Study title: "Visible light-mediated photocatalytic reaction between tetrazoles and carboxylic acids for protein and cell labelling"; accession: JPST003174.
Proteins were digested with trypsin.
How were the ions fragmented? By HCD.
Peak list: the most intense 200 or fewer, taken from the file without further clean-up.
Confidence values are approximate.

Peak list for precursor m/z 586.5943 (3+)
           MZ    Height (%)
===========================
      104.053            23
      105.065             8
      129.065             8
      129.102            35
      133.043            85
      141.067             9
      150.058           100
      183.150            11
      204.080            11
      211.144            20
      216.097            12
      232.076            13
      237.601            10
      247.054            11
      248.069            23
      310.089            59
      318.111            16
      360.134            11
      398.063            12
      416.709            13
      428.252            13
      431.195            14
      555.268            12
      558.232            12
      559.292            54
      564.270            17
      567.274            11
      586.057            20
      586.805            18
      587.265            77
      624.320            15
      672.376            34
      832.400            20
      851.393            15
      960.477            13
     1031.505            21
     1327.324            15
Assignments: {"150.058": "y1 +M", "310.089": "y2 +C[Carbamidomethyl]", "428.252": "b4", "559.292": "b5 +M", "672.376": "b6 +I", "832.400": "b7 +C[Carbamidomethyl]", "416.709": "b7++", "960.477": "b9 +AG", "1031.505": "b10 +A", "129.065": "internal-AG", "204.080": "internal-C[Carbamidomethyl]A-CO", "216.097": "internal-GAS", "232.076": "internal-C[Carbamidomethyl]A", "248.069": "internal-SC[Carbamidomethyl]", "318.111": "internal-DAM", "360.134": "internal-C[Carbamidomethyl]AGA", "431.195": "internal-DAMI", "104.053": "M immonium", "133.043": "C(cam) immonium"}
Top candidate: IKDAMIC[Carbamidomethyl]AGASGVSSC[Carbamidomethyl]M
P(correct): 0.99
Modified residues: carbamidomethylation on C7 and carbamidomethylation on C16 | Formula: C69H120N20O25S4 | Calculated monoisotopic mass: 1756.7616 Da | Mass error: -0.3 ppm | Intensity explained: 62% | Bond coverage: 8 of 16 | Cleavage: one end was not made by the enzyme | Stretches of unproven order: I1-A4, A8-G9, S11-S15